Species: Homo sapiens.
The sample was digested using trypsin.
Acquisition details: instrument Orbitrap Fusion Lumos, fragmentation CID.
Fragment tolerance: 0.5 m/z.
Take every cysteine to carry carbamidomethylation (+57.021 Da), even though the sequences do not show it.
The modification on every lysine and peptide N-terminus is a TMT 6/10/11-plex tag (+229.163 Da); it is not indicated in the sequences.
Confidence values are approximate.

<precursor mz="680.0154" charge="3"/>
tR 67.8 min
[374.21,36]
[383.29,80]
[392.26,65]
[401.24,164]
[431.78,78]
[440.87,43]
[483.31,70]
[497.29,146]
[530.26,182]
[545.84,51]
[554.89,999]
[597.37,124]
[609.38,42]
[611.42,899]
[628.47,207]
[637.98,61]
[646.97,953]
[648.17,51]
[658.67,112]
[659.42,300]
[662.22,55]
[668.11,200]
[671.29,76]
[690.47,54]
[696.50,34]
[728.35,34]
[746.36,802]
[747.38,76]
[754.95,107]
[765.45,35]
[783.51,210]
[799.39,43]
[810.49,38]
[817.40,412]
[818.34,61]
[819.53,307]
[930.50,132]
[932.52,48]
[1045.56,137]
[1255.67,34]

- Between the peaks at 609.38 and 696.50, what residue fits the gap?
  The residue mass of serine (S) is 87.03, which matches the gap of 87.12.

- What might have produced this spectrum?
  IHESSPLDLASEEPER
Probability correct: 99%

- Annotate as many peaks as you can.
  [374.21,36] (unassigned)
[383.29,80] (unassigned)
[392.26,65] (b5(2+))
[401.24,164] (y3)
[431.78,78] (unassigned)
[440.87,43] (b6(2+))
[483.31,70] (unassigned)
[497.29,146] (b7(2+))
[530.26,182] (y4)
[545.84,51] (b8-18(2+))
[554.89,999] (b8(2+))
[597.37,124] (unassigned)
[609.38,42] (b3)
[611.42,899] (b9(2+))
[628.47,207] (y11(2+))
[637.98,61] (b10-18(2+))
[646.97,953] (b10(2+))
[648.17,51] (unassigned)
[658.67,112] (unassigned)
[659.42,300] (y5)
[662.22,55] (unassigned)
[668.11,200] (unassigned)
[671.29,76] (unassigned)
[690.47,54] (b11(2+))
[696.50,34] (b4)
[728.35,34] (y6-18)
[746.36,802] (y6)
[747.38,76] (y6+i)
[754.95,107] (b12(2+))
[765.45,35] (b5-18)
[783.51,210] (b5)
[799.39,43] (y7-18)
[810.49,38] (b13-18(2+))
[817.40,412] (y7)
[818.34,61] (y7+i)
[819.53,307] (b13(2+))
[930.50,132] (y8)
[932.52,48] (b15(2+))
[1045.56,137] (y9)
[1255.67,34] (y11)

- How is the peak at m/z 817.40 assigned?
  The peak at m/z 817.40 comes from y7, that is, the last 7 residues (ASEEPER), charge 1+.

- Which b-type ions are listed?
  b3, b4, b5, b6, b7, b8, b9, b10, b11, b12, b13 and b15.

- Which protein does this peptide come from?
  Ankyrin repeat and SOCS box protein 6 (ASB6, Q9NWX5), residues 135 to 150.

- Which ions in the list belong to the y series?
  y3, y4, y5, y6, y7, y8, y9 and y11.